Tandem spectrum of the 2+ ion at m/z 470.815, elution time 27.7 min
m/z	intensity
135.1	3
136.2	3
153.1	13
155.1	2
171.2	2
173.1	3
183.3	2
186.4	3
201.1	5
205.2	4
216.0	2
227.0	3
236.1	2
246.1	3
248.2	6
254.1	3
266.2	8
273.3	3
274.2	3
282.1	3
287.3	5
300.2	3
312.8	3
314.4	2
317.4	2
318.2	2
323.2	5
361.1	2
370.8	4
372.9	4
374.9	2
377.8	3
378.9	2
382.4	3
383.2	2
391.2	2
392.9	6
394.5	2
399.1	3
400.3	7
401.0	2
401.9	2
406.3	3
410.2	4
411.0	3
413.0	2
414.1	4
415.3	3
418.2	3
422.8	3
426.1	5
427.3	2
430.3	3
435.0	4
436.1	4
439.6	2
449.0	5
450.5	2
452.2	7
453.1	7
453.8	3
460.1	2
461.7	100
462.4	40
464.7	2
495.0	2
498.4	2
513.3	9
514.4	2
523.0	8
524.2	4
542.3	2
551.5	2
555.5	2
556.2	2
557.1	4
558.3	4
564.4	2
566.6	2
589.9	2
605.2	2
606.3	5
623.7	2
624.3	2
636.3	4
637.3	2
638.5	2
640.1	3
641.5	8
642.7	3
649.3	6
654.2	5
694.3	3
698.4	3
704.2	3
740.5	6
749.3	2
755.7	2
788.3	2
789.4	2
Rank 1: EAVQLLK(+6.02)K(+6.02) 0.99
Modifications: a heavy SILAC label on K7 and a heavy SILAC label on K8; Monoisotopic mass: 939.6156 Da; Order taken from the database: E1-A2, L6-K7
Fragment ions:
ion	m/z
y1-H2O	135.1
y1	153.1
a2	173.1
b2	201.1
b3-H2O	282.1
y3	400.3
b4-H2O	410.2
prec-H2O(2+)	461.7
y4	513.3
y4 13C	514.4
b6-H2O	636.3
y5	641.5
y6	740.5

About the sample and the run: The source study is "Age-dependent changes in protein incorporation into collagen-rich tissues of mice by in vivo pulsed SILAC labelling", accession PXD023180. The biological material was derived from Mus musculus. Peptides were generated by digestion with trypsin. The fragmentation method was CID. The fragment scans are low resolution (about ±0.5 m/z).